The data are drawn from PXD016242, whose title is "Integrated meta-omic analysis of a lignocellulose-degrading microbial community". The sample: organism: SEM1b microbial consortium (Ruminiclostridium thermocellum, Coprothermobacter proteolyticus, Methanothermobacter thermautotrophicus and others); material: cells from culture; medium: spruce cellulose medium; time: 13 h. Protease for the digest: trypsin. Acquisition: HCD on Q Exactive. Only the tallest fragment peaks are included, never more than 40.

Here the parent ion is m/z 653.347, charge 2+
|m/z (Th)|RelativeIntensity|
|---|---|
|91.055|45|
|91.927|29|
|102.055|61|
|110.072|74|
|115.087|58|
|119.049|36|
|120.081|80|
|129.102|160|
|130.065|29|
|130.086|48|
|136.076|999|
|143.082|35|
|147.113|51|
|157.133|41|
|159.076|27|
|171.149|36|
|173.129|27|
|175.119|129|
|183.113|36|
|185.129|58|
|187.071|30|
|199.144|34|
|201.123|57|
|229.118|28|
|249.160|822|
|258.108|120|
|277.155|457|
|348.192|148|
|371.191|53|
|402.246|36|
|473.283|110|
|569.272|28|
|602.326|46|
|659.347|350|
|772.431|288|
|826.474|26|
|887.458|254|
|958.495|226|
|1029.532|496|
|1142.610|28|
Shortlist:
1) YLAADLGEANIR, 99%
Modified residues: none
Formula: C57H92N16O19
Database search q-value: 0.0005
Protein match: Enoyl-[acyl-carrier-protein] reductase [NADH] (Cthe_3169, A3DK85)
Observed mass: 1304.679 Da
Residues the ladder does not order: N10-I11
Peak identities:
102.055 imm. E
115.087 int AA-CO
136.076 imm. Y
143.082 int AA
157.133 int LA-CO
159.076 int AD-CO
175.119 y1
185.129 int LA
187.071 int AD
201.123 int DL-CO
229.118 int DL
249.160 a2
258.108 int AAD
277.155 b2
348.192 b3
371.191 int LAAD
402.246 y3
473.283 y4
602.326 y5
659.347 y6
772.431 y7
887.458 y8
958.495 y9
1029.532 y10
1142.610 y11